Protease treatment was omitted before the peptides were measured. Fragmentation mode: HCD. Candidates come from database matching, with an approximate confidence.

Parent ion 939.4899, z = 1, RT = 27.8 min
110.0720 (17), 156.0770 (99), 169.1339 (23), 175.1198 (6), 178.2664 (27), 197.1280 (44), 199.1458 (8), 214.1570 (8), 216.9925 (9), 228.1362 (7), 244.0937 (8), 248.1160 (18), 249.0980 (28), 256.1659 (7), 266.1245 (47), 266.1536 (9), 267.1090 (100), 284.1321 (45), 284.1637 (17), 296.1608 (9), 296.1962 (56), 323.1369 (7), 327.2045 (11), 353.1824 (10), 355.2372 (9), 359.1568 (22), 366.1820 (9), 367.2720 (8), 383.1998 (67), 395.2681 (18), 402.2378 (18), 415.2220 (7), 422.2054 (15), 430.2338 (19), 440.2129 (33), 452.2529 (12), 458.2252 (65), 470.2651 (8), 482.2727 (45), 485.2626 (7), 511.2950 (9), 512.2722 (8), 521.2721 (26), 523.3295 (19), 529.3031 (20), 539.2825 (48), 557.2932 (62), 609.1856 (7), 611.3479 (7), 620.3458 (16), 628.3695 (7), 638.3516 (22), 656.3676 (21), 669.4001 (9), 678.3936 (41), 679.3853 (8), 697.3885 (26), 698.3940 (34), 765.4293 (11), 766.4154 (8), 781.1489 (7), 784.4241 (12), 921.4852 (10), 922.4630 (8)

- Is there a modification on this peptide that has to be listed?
  No modifications to list.

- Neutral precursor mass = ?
  Taking the proton mass 1.00728 off the m/z and then multiplying by 1 gives 938.483 Da.

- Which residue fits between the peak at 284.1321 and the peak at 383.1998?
  Gap: 99.0677 | Match: valine (V) | Residue mass: 99.0684

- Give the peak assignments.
  110.0720: immonium H, 156.0770: y1, 169.1339: PV-CO internal, 197.1280: PV internal, 199.1458: VV internal, 228.1362: VQ internal, 266.1245: y2-H2O, 284.1321: y2, 296.1962: PVV internal, 327.2045: VVQ internal, 359.1568: b4, 383.1998: y3, 395.2681: PVVV internal, 430.2338: a5, 440.2129: b5-H2O, 458.2252: b5, 482.2727: y4, 539.2825: b6-H2O, 557.2932: b6, 628.3695: a7, 638.3516: b7-H2O, 656.3676: b7, 678.3936: y6, 765.4293: y7, 766.4154: b8-H2O, 784.4241: b8, 921.4852: precursor-H2O, 922.4630: precursor-NH3

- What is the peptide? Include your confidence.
  1) SSSPVVVQH, almost certain

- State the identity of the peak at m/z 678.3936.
  Peak m/z 678.3936 -> y6: the last 6 residues (PVVVQH), charge 1+.

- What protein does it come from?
  Centrosomal protein of 295 kDa (CEP295, Q9C0D2), residues 1100 to 1108.

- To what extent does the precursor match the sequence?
  The m/z should be 939.4894 in theory, so the error is +0.5 ppm.

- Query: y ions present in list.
  y1, y2, y3, y4, y6 and y7.